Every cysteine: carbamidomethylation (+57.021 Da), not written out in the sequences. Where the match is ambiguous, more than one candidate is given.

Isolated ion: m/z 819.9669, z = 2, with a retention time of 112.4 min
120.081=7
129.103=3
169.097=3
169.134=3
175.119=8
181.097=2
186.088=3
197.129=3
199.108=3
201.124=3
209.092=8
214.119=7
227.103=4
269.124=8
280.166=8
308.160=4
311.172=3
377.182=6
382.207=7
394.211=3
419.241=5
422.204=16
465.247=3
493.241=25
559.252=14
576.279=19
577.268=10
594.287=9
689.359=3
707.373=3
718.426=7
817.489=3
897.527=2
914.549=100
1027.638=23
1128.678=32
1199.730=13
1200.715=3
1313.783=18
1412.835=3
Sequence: EPVNATLPVSLVMLR
Chance of being right: 99%
Modifications: none
Mass error: +1.1 ppm
Protein: Deoxyribose-phosphate aldolase (Pden_3897, A1B8W9)
Position in protein: 220-234
Protein's organism: Paracoccus denitrificans
Precursor neutral mass: 1637.919 Da
Peak identities: 914.55 [y(8)], 1128.68 [y(10)], 493.24 [b(5)-H2O], 1027.64 [y(9)], 1313.78 [y(12)], 422.20 [b(4)-H2O], 1199.73 [y(11)], 594.29 [b(6)-H2O], 175.12 [y(1)], 209.09 [b(2)-H2O], 718.43 [y(6)], 214.12 [VN internal], 382.21 [PVNA internal], 419.24 [y(3)], 308.16 [b(3)-H2O], 227.10 [b(2)], 169.13 [PV-CO internal], 199.11 [a(2)], 707.37 [b(7)-H2O], 311.17 [PVN internal], 1412.84 [y(13)], 197.13 [PV internal], 817.49 [y(7)], 201.12 [SL internal], 186.09 [NA internal], 897.53 [y(8)-NH3]

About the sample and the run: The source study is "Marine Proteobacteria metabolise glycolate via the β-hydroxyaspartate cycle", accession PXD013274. The sample was obtained from Paracoccus denitrificans PD1222. The sample: strain: PD1222; material: cells; time: mid-exponential phase; extract: SDS lysate, tryptic peptides (SP3). Proteins were subjected to digestion with trypsin. Run on Q Exactive.